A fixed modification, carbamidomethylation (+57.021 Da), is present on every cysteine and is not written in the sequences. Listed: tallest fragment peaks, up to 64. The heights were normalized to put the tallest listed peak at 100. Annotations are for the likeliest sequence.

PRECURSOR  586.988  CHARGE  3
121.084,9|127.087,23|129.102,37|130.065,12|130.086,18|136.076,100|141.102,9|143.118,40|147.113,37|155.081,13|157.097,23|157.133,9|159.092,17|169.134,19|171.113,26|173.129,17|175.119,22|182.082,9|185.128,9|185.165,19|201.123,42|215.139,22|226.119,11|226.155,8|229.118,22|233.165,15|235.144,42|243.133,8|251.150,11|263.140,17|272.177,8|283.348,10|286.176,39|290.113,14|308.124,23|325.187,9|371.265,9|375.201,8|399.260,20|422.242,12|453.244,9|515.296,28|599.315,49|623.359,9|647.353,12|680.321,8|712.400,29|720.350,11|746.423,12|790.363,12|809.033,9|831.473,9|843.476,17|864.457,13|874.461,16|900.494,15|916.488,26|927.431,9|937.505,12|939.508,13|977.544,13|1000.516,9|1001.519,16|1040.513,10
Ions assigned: 147.11 [y1 +K], 647.35 [y5], 746.42 [y6 +V], 843.48 [y7 +P], 422.24 [y7++], 900.49 [y8 +G], 185.13 [b2 +IA], 599.32 [b5 +REE], 712.40 [b6 +I], 916.49 [b8 +FG], 129.10 [y1-H2O], 130.09 [y1-NH3], 453.24 [b4-NH3], 157.13 [a2], 325.19 [int PVQ]
Likeliest peptide: IAREEIFGPVQQIMK 90%
Mods: none
Formula: C79H131N21O22S
Explained intensity: 25%
Bonds covered: 8 of 14
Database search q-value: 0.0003
Order not fixed by the main ion series: I1-A2, R3-E5, Q11-M14

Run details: organism=Dicentrarchus labrax. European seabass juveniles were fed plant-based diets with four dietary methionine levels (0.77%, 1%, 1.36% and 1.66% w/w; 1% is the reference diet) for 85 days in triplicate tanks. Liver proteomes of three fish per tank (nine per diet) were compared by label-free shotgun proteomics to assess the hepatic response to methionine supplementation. Recorded for this sample: material: liver; time: 85 days of feeding. The proteins had been digested by trypsin. Run on Q Exactive.